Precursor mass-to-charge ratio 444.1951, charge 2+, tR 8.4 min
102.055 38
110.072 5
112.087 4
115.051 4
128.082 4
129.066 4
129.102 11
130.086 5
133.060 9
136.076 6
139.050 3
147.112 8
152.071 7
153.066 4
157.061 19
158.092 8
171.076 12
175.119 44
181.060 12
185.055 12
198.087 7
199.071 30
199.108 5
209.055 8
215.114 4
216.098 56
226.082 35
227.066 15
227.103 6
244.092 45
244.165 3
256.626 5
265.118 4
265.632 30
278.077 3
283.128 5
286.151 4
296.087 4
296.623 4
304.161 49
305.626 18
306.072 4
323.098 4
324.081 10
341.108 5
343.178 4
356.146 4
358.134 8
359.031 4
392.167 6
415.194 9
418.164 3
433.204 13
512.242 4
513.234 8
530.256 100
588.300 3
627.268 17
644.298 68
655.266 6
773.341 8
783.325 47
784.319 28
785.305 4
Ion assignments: 175.119 y1 +R; 304.161 y2 +E; 433.204 y3 +E; 530.256 y4 +P; 265.632 y4(2+); 644.298 y5 +N; 773.341 y6 +E; 244.092 b2 +NE; 358.134 b3 +N; 158.092 y1-NH3; 286.151 y2-H2O; 415.194 y3-H2O; 512.242 y4-H2O; 513.234 y4-NH3; 256.626 y4-H2O(2+); 627.268 y5-NH3; 226.082 b2-H2O; 227.066 b2-NH3; 341.108 b3-NH3; 216.098 a2; 199.108 int. PE-CO; 227.103 int. PE; 356.146 int. PEE; 102.055 imm E; 112.087 imm R-NH3
Leading candidate: NENPEER, probability 99%
Modified residues: none
Chemical formula: C34H54N12O16
Intensity explained: 64%
Bond coverage: 6 of 6
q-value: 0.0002
Observed mass: 886.376 Da
Order not fixed by the main ion series: none

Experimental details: Protein digestion was performed with trypsin. Mass spectrometer Q Exactive HF, fragmentation HCD.